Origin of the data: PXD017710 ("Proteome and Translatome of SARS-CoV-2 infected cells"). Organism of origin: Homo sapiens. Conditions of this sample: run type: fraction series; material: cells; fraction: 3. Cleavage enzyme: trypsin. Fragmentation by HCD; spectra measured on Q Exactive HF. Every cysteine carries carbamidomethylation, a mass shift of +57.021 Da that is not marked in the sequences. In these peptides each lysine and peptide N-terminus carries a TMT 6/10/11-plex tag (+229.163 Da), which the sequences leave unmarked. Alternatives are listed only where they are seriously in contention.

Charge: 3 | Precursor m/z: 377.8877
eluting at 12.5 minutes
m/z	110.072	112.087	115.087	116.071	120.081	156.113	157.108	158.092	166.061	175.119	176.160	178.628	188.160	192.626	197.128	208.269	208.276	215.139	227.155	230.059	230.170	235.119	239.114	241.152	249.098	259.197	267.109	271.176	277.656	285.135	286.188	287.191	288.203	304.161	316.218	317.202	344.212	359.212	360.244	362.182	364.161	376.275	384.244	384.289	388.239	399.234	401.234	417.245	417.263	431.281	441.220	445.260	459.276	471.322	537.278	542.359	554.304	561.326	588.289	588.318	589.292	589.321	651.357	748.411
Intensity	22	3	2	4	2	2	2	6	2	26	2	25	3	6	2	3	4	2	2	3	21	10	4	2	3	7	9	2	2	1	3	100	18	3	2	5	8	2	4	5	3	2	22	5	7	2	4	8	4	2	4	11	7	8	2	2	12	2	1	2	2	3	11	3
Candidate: GPPPHELR (0.99)
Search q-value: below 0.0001; Source protein: Cleavage stimulation factor subunit 2 (CSTF2, P33240); Order taken from the database: none
Peak identities:
ion	m/z
b1+	287.19
y1+	175.12
b2+	384.24
imm. H	110.07
tag ion	230.17
y2+	288.20
y4+	554.30
y5+	651.36
internal-PH	235.12
internal-HE	267.11
y3+	417.25
a1+	259.20
y1-NH3+	158.09
internal-HE-CO	239.11
internal-HE-H2O	249.10
internal-PHE	364.16
imm. R-NH3	112.09
y6+	748.41
y2-NH3+	271.18
y3-H2O+	399.23
y4-NH3+	537.28
y1-H2O+	157.11
y4++	277.66